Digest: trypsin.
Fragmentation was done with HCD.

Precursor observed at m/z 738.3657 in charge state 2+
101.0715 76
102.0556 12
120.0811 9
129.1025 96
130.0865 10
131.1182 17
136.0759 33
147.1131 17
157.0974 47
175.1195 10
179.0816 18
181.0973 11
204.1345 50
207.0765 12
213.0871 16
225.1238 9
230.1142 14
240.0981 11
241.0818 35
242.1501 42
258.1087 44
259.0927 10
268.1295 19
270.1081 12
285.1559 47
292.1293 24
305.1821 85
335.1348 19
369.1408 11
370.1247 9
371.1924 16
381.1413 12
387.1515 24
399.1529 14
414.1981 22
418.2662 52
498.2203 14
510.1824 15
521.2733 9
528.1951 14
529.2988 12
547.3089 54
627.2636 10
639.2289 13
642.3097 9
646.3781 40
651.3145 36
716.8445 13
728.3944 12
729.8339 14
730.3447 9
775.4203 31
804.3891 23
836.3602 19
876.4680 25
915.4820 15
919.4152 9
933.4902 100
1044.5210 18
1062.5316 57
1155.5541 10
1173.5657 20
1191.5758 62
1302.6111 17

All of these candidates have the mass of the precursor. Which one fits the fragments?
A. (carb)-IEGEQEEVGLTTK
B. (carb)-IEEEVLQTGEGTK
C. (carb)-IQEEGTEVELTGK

Option C, (carb)-IQEEGTEVELTGK. Matching b and y ions: 3 for A, 3 for B and 14 for C.

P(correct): 85%
Matched peaks: imm Q 101.0715, imm E 102.0556, a1 129.1025, y1-NH3 130.0865, y1 147.1131, b1 157.0974, y2 204.1345, internal-QE-CO 230.1142, internal-QE-H2O 240.0981, internal-EE-H2O 241.0818, internal-QE 258.1087, internal-EE 259.0927, b2-NH3 268.1295, b2 285.1559, y3 305.1821, internal-QEE-H2O 369.1408, internal-QEE 387.1515, b3 414.1981, y4 418.2662, y5-H2O 529.2988, y5 547.3089, y6 646.3781, y12-H2O 2+ 651.3145, y7 775.4203, y8 876.4680, y9-H2O 915.4820, y9 933.4902, y10-H2O 1044.5210, y10 1062.5316, y11-H2O 1173.5657, y11 1191.5758, y12-NH3 1302.6111